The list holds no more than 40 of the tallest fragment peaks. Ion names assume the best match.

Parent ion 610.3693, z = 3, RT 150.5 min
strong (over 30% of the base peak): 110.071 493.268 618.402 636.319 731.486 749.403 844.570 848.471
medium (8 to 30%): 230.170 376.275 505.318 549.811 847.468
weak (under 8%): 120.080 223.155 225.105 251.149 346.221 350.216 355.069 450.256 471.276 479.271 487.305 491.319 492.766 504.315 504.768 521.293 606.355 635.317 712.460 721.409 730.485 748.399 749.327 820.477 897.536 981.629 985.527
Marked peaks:
110.071	imm H
223.155	internal HL-CO
230.170	whole tag
251.149	internal HL
350.216	internal IVH
376.275	y1
450.256	b2
487.305	y2-H2O
491.319	y6²⁺
493.268	b7²⁺
505.318	y2
521.293	b3
549.811	b8²⁺
606.355	b9²⁺
618.402	y3
636.319	b4
721.409	a5
731.486	y4
749.403	b5
820.477	a6
844.570	y5
848.471	b6
981.629	y6
985.527	b7
Proposed peptide: [+229.1629]-GYADIVHLLLEK[+229.1629], high, 99%
Mods: a TMT 6/10/11-plex tag on the N-terminus and a TMT 6/10/11-plex tag on K12 | Calculated monoisotopic mass: 1828.0864 Da | Precursor error: -0.2 ppm | Explained intensity: 90% | Source protein: Osteoclast stimulating factor 1 (OSTF1, A0ABI7YNR4) | Protein's organism: Felis catus | Precursor neutral mass: 1828.086 Da | Residues the ladder does not order: G1-Y2

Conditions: The sample was prepared from Felis catus. The sample: material: kidney medulla. Digest: trypsin. The instrument was Orbitrap Fusion Lumos.